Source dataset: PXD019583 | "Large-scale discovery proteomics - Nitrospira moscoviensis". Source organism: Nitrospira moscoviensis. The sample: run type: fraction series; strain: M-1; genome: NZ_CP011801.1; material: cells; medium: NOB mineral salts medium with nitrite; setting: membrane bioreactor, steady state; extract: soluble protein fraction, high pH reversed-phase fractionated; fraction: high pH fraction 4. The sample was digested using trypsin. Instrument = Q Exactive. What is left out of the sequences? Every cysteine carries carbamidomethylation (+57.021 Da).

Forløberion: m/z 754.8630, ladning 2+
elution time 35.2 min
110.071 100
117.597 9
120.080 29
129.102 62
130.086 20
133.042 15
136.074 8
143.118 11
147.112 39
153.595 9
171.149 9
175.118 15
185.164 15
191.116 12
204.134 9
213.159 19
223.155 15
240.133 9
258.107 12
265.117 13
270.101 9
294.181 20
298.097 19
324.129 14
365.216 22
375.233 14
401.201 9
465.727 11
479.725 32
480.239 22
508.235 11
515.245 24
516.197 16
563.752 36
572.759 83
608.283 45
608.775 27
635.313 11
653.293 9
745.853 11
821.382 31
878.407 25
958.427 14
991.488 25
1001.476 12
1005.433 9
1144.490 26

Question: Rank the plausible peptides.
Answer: EYGRFPAHADAFK
Posterior probability: 99%

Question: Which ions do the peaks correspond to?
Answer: 147.112: y1, 294.181: y2, 365.216: y3, 480.239: y4, 653.293: b5, 821.382: b7, 479.725: b8²⁺, 515.245: b9²⁺, 1144.490: b10, 572.759: b10²⁺, 608.283: b11²⁺, 129.102: y1-H2O, 130.086: y1-NH3, 563.752: b10-H2O²⁺, 265.117: a2, 745.853: parent-H2O²⁺, 258.107: int. ADA, 324.129: int. HAD, 110.071: Imm-H, 120.080: Imm-F, 136.074: Imm-Y

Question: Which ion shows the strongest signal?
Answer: What appears at m/z 110.071 is Imm-H, namely the immonium ion of histidine.